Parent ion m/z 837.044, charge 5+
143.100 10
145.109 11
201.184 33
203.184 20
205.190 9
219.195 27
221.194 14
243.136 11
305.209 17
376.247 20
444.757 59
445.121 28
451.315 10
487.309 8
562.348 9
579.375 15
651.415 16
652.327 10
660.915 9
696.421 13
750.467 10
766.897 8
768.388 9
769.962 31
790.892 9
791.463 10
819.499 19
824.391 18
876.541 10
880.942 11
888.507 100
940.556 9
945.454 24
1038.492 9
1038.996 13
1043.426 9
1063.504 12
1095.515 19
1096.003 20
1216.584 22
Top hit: [+304.2054]-AM[+15.9949]EEM[+15.9949]NGK[+304.2054]DLEGENIEIVFAK[+304.2054]PPDQK[+304.2054]
Match confidence: 0.90
Molecular formula: C154[13C]28H298N44[15N]4O58S2; Share of listed intensity explained: 50%; Backbone bonds with an ion: 11 of 25; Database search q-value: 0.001; Observed mass: 4180.184 Da; Order taken from the database: M2-E3, E4-I15, E16-I17, P23-D24
Fragment annotation:
* 888.507 = y5
* 444.757 = y5++
* 769.962 = y8++
* 376.247 = b1
* 819.499 = y9++
* 305.209 = cleaved tag
* 651.415 = int FAK[+304.2054]
* 579.375 = y2
* 696.421 = y7++
* 243.136 = int LE
* 791.463 = y4
* 451.315 = y1
* 652.327 = b3
* 562.348 = y2-NH3
* 940.556 = y11++
* 660.915 = y6++

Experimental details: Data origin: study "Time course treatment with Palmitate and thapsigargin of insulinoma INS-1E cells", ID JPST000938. This sample is of Rattus rattus origin. Digestion: trypsin. MS/MS on LTQ Orbitrap Velos, fragmentation by HCD.